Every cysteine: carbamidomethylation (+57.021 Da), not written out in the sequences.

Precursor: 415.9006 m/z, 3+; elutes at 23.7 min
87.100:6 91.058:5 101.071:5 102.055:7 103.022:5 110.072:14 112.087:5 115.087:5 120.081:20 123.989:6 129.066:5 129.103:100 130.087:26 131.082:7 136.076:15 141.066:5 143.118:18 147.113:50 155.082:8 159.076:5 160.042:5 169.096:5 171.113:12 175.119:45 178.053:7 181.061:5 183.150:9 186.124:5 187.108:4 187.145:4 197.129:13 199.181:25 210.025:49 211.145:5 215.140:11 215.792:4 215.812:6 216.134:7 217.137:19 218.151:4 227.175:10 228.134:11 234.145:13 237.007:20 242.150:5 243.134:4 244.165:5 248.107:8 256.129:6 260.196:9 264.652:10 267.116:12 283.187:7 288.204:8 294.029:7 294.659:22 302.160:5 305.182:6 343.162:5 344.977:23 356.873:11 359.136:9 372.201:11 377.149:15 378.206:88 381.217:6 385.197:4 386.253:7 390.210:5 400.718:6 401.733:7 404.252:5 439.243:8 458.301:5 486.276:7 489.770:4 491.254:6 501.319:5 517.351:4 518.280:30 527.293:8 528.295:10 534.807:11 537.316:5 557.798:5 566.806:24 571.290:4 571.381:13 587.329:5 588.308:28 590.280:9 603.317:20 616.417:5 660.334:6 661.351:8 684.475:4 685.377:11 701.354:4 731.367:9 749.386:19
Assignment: LPGTKPM(+15.99)TVASK
Probability correct: 99%
Modified residues: oxidation on M7 | Elemental formula: C54H96N14O17S | Monoisotopic mass: 1244.6799 Da | Mass error: +0.1 ppm | Matched intensity: 34% | Cleavages seen: 9 of 11 | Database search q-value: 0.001 | Protein match: Peroxisomal membrane protein-related (Esi_0165_0039, D8LGB2) | Organism: Ectocarpus siliculosus | Measured neutral mass: 1244.680 Da
Ions assigned:
129.103 y1-H2O
130.087 y1-NH3
147.113 y1
183.150 a2
211.145 b2
216.134 y2-H2O
234.145 y2
305.182 y3
378.206 y11+++
404.252 y4
439.243 y8++
489.770 y9++
518.280 y10++
534.807 y11-CH4SO++
557.798 y11-H2O++
566.806 y11++
749.386 y7

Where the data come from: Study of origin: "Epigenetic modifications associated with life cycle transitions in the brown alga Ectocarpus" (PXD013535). Sample organism: Ectocarpus siliculosus. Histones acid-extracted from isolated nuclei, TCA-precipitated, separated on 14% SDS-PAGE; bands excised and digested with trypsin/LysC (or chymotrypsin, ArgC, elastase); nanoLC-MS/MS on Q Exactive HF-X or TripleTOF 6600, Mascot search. Sample details: strain: Ec32; material: histones from isolated nuclei; extract: acid-extracted histones, SDS-PAGE gel band, protease digest. The digesting enzyme was trypsin. MS instrument: Q Exactive HF-X | fragmentation: HCD.